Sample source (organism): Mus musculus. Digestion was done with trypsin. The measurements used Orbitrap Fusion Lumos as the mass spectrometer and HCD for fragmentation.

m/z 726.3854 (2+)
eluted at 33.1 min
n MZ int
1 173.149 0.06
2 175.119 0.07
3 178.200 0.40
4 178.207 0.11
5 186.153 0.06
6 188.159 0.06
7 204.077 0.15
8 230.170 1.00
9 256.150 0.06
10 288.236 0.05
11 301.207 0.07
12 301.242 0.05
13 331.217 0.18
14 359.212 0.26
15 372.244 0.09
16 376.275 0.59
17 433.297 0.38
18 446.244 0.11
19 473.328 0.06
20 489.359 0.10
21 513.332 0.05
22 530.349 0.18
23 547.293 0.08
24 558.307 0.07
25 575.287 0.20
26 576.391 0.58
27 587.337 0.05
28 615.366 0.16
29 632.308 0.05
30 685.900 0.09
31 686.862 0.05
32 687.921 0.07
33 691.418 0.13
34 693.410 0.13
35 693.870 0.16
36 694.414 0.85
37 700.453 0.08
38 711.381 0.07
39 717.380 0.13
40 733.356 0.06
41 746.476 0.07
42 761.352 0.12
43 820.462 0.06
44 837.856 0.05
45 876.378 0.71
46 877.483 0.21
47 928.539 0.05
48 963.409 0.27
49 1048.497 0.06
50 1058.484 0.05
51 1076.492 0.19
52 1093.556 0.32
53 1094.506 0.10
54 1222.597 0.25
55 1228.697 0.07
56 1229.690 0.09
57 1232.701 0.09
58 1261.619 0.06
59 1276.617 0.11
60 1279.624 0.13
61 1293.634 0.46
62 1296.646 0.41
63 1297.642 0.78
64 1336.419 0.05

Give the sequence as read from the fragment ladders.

For precursor m/z 726.3854 and charge 2+: neutral mass 1450.756 Da.

Series: y; read from: C-terminus; start: water plus a proton (19.018):
y1 376.275: +357.257 = K(+229.16)
y2 489.359: +113.084 = L/I
y3 576.391: +87.032 = S
y4 691.418: +115.027 = D
y5 820.462: +129.044 = E
y6 877.483: +57.021 = G
y8 1093.556: +216.073 = a gap that may be D + T, or E + S (this step gives no order)
Gap between the last y ion and the whole peptide (MH+): 358.21 = E with the terminal +229.16

The b series is read from the N-terminus and starts from a proton (1.007):
b1 359.212: +358.205 = E with the terminal +229.16
b2 446.244: +87.032 = S
b3 575.287: +129.043 = E
b4 632.308: +57.021 = G
b5 761.352: +129.044 = E
b6 876.378: +115.026 = D
b7 963.409: +87.031 = S
b8 1076.492: +113.083 = L/I
From the last b ion to the whole peptide (MH+ - H2O): 357.26 = K(+229.16)

The peptide in the match is [TMT6plex]-ESEGEDSLK[TMT6plex], at 1450.756 Da by calculation. The mass differences alone cannot distinguish L from I.

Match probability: 0.99
Assigned peaks:
cleaved tag: 230.170
b6: 876.378
y1: 376.275
y3: 576.391
y8: 1093.556
b7: 963.409
b1: 359.212
y6: 877.483
b3: 575.287
b8: 1076.492
a1: 331.217
y4: 691.418
p-18^2: 717.380
b5: 761.352
b2: 446.244
y2: 489.359
y5: 820.462
a8: 1048.497
a5: 733.356
b4: 632.308
b8-18: 1058.484